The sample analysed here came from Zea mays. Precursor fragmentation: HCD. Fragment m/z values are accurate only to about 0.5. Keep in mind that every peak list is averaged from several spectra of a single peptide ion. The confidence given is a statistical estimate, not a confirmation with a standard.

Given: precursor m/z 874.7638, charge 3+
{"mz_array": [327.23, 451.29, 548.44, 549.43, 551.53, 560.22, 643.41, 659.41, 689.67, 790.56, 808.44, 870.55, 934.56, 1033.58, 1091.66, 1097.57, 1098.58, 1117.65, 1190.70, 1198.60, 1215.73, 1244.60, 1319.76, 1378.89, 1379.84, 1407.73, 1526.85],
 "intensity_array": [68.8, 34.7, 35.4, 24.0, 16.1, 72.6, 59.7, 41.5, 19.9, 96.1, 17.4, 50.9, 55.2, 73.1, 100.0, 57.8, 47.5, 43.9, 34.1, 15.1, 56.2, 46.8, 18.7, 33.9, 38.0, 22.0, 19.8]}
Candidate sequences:
- LIAHLQNPNDVYFYQVQQM[+15.9949]ER - probable, 90%
Mods: oxidation on M19
Molecular formula: C117H176N32O35S
Cleavages seen: 8 of 20
Order not shown by the fragments: A3-L5, Q6-N7, P8-V11, Q15-Q18, M19-R21
What each peak is:
* 451.29 = y3
* 548.44 = b5
* 689.67 = b12^2
* 790.56 = b7
* 870.55 = b8-NH3
* 934.56 = y7
* 1097.57 = y8
* 1098.58 = y8 iso1
* 1198.60 = y19^2
* 1215.73 = b11
* 1244.60 = y9
* 1378.89 = b12
* 1407.73 = y10